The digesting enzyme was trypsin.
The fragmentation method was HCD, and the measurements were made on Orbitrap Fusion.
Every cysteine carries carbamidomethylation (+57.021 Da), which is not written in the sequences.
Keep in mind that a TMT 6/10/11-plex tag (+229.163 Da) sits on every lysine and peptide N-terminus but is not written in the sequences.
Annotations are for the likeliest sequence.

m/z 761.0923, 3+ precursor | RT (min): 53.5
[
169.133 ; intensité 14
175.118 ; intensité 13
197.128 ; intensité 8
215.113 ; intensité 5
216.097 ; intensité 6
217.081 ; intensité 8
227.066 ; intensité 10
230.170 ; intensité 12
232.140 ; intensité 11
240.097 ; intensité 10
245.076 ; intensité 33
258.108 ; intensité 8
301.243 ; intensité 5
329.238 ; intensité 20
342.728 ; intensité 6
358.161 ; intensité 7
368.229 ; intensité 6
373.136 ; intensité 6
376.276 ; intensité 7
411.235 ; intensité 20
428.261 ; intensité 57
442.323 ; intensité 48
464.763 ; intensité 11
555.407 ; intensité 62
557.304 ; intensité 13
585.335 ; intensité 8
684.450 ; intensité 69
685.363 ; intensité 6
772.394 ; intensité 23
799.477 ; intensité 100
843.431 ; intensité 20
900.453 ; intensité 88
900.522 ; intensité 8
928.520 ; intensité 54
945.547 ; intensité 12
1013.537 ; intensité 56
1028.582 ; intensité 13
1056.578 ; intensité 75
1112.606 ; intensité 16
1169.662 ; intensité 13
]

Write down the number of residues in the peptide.
The peptide has 19 residues.

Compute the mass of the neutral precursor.
M = (m/z − 1.00728) × 3 = 2280.255 Da.

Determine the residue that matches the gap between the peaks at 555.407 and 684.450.
The difference is 129.043, which corresponds to glutamate (E), residue mass 129.043.

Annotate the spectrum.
[(175.118, "y1 +R"), (232.140, "y2 +G"), (428.261, "y4 +PV"), (557.304, "y5 +E"), (685.363, "y6 +Q"), (772.394, "y7 +S"), (843.431, "y8 +A"), (900.453, "y9 +G"), (1013.537, "y10 +L"), (1112.606, "y11 +V"), (329.238, "b1 +V"), (442.323, "b2 +I"), (555.407, "b3 +I"), (684.450, "b4 +E"), (799.477, "b5 +D"), (928.520, "b6 +E"), (1056.578, "b7 +Q"), (1169.662, "b8 +L"), (215.113, "y2-NH3"), (411.235, "y4-NH3"), (301.243, "a1"), (900.522, "a6"), (1028.582, "a7"), (169.133, "int(PV-CO)"), (197.128, "int(PV)"), (216.097, "int(SQ)"), (217.081, "int(ED-CO)"), (227.066, "int(ED-H2O)"), (240.097, "int(EQ-H2O)"), (245.076, "int(ED)"), (258.108, "int(EQ)"), (358.161, "int(IED)"), (373.136, "int(DEQ)"), (230.170, "cleaved tag")]

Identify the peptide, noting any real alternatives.
VIIEDEQLVLGASQEPVGR
Reliability: firm

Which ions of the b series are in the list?
b1, b2, b3, b4, b5, b6, b7 and b8.

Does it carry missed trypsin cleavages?
Missed cleavages: none.

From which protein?
Twinfilin actin-binding protein 2 (Twf2, B0BMY7), residues 30 to 48.